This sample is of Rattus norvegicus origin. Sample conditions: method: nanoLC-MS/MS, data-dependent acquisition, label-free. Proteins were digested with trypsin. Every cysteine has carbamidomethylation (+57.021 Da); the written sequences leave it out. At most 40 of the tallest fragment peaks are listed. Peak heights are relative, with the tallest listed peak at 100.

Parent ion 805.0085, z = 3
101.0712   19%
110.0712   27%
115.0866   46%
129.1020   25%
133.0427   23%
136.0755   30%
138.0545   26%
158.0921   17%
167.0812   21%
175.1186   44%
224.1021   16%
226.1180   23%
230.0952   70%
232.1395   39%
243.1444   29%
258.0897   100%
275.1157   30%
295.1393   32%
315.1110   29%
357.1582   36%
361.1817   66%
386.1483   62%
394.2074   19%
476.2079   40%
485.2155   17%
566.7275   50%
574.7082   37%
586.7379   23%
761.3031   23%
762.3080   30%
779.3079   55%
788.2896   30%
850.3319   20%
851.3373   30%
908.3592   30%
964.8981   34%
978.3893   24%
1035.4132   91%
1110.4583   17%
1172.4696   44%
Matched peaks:
y1 +R: 175.1186
y2 +G: 232.1395
y3 +E: 361.1817
y4 +D: 476.2079
y7 +CVD: 850.3319
y9 +GA: 978.3893
y10 +G: 1035.4132
y11 +H: 1172.4696
y11²⁺: 586.7379
y14²⁺ +PCQ: 779.3079
y16²⁺ +GS: 851.3373
y17²⁺ +N: 908.3592
y18²⁺ +I: 964.8981
b3 +AGP: 226.1180
b4 +C: 386.1483
b5 +V: 485.2155
y1-NH3: 158.0921
y4-NH3²⁺: 230.0952
a2: 101.0712
internal-PC: 258.0897
internal-GPC: 315.1110
internal-PCV: 357.1582
immonium H: 110.0712
immonium C(cam): 133.0427
Candidate peptides:
1) AGPCVINGSPCQHGGACVDDEGR, 99%
Modifications: only the fixed ones | Chemical formula: C94H149N33O36S3 | Monoisotopic mass: 2412.0005 Da | Matched intensity: 68% | Cleavages seen: 14 of 22 | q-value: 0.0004 | Taxon: Rattus norvegicus | Measured neutral mass: 2412.004 Da | Order not fixed by the main ion series: A1-P3, G8-S9, P10-Q12, G15-A16, C17-D19